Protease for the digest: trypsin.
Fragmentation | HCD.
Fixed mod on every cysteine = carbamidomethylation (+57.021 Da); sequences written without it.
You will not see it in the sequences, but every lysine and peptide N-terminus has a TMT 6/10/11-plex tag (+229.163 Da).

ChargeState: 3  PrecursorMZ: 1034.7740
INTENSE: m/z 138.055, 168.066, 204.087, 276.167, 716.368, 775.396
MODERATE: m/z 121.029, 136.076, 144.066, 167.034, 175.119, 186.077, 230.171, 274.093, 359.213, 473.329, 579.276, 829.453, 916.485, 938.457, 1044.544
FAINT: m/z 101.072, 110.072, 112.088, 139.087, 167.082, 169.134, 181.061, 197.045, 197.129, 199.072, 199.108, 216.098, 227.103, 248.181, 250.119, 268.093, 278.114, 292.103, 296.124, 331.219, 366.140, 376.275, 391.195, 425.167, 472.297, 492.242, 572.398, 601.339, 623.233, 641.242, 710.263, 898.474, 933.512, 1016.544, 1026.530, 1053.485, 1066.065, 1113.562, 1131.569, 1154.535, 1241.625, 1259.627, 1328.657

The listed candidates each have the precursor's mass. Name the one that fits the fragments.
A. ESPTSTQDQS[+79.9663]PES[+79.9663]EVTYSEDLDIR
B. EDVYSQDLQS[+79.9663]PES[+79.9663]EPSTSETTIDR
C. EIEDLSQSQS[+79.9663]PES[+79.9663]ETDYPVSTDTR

EIEDLSQSQS[+79.9663]PES[+79.9663]ETDYPVSTDTR, option C. Series b and y, matched ions: 2 for A, 2 for B and 18 for C.

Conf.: 90%
Fragment annotation: 175.12 is y(1) +R | 276.17 is y(2) +T | 391.20 is y(3) +D | 492.24 is y(4) +T | 579.28 is y(5) +S | 775.40 is y(7) +PV | 938.46 is y(8) +Y | 1053.49 is y(9) +D | 1154.54 is y(10) +T | 359.21 is b(1) +E | 472.30 is b(2) +I | 601.34 is b(3) +E | 716.37 is b(4) +D | 829.45 is b(5) +L | 916.49 is b(6) +S | 1044.54 is b(7) +Q | 1131.57 is b(8) +S | 1259.63 is b(9) +Q | 898.47 is b(6)-H2O | 1026.53 is b(7)-H2O | 1113.56 is b(8)-H2O | 1241.63 is b(9)-H2O | 1328.66 is b(10)-H3PO4 | 331.22 is a(1) | 1016.54 is a(7) | 169.13 is internal PV-CO | 197.13 is internal PV | 199.11 is internal PE-CO | 216.10 is internal SQ | 227.10 is internal PE | 101.07 is imm(Q) | 112.09 is imm(R-NH3) | 136.08 is imm(Y) | 230.17 is cleaved tag